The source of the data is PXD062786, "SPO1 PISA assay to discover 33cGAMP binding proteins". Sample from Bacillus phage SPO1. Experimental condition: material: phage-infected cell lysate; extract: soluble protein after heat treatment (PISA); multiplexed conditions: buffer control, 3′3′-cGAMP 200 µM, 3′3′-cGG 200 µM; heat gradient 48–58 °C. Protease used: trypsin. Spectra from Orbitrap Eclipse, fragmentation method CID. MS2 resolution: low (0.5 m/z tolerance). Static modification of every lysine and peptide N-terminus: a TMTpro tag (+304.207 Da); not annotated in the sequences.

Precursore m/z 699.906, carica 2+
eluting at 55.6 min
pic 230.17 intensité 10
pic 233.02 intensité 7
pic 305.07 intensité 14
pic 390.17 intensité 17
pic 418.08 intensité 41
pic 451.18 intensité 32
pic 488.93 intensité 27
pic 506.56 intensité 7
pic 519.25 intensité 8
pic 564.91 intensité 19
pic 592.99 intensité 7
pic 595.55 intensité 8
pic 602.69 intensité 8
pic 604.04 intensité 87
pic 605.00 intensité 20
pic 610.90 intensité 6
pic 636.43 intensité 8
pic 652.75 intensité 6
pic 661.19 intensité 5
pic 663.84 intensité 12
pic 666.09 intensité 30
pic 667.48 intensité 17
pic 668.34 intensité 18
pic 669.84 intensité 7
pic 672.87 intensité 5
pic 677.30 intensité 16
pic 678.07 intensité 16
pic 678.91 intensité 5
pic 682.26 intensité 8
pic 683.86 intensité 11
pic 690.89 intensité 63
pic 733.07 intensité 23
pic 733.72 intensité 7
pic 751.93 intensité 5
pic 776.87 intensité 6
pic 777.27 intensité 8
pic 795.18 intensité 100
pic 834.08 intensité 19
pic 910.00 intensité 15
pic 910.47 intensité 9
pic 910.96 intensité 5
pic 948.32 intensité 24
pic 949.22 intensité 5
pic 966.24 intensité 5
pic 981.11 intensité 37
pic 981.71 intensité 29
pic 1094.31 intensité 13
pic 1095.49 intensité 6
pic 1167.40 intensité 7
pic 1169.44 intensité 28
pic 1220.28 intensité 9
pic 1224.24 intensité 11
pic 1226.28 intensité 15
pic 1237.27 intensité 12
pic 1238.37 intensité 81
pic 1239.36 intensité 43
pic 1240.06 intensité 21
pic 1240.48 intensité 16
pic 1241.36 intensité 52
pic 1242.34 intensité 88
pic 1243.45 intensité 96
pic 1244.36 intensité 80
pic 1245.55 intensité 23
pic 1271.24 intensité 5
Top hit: LADETNK
Certainty: confident
Modifications: only the fixed ones
Calculated monoisotopic mass: 1397.8011 Da
Matched intensity: 39%
Bonds covered: 6 of 6
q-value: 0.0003
Assigned peaks: y4 (795.18), b3 (604.04), p-H2O^2 (690.89), b1 (418.08), y6 (981.11), y1 (451.18), y3 (666.09), b2 (488.93), b6 (948.32), b4 (733.07), b3 iso1 (605.00), b5 (834.08), y2 (564.91), a1 (390.17), y5 (910.00), b6 iso1 (949.22)